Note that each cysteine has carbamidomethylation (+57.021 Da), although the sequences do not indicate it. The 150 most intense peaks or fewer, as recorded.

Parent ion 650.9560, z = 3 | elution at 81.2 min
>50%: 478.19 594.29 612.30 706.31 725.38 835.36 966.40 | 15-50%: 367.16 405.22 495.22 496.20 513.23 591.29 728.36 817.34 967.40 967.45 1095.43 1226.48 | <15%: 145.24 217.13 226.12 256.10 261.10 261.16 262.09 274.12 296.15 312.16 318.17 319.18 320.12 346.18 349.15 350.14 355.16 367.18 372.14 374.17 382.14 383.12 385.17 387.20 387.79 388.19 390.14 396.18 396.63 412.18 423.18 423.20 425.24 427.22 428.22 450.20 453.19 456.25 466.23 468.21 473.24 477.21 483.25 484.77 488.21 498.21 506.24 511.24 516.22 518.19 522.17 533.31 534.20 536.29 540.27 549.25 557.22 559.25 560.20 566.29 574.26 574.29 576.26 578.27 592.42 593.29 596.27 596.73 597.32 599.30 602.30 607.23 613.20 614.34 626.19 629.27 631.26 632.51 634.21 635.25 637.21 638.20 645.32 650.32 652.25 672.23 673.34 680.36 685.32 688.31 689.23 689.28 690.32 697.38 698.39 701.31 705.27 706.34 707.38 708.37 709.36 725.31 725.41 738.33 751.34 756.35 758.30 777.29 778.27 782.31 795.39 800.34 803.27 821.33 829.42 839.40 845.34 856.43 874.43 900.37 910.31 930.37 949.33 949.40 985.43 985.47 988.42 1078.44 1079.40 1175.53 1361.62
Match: QGPTEVLMEMEDWSGNK
Assignment confidence: near certain
Next best: none found
Formula: C82H127N21O30S2
Monoisotopic mass: 1949.8499 Da
Precursor error: -1.9 ppm
Share of listed intensity explained: 56%
Bond coverage: 11 of 16
Measured neutral mass: 1949.846 Da
Order taken from the database: Q1-E5, N16-K17
Peak assignments:
* 261.16 = y2
* 274.12 = WS internal
* 296.15 = y5^2+
* 318.17 = y3
* 319.18 = y3 13C
* 367.16 = b4-NH3
* 374.17 = LME internal
* 385.17 = GPTE internal
* 387.20 = y4-H2O
* 388.19 = y4-NH3
* 390.14 = EME internal
* 405.22 = y4
* 427.22 = PTEV internal
* 473.24 = EVLM internal
* 495.22 = b5-H2O
* 496.20 = b5-NH3
* 513.23 = b5
* 518.19 = EDWS internal
* 574.26 = y5-NH3
* 591.29 = y5
* 594.29 = b6-H2O
* 612.30 = b6
* 688.31 = y6-H2O
* 689.28 = y6-NH3
* 706.31 = y6
* 707.38 = b7-H2O
* 725.38 = b7
* 817.34 = y7-H2O
* 835.36 = y7
* 839.40 = b8-NH3
* 856.43 = b8
* 966.40 = y8
* 967.40 = y8 13C
* 967.45 = b9-H2O
* 985.47 = b9
* 1095.43 = y9
* 1226.48 = y10

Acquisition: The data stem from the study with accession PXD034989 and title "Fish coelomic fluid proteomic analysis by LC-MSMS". The peptides come from proteins digested with trypsin. The peptides were measured on timsTOF Pro.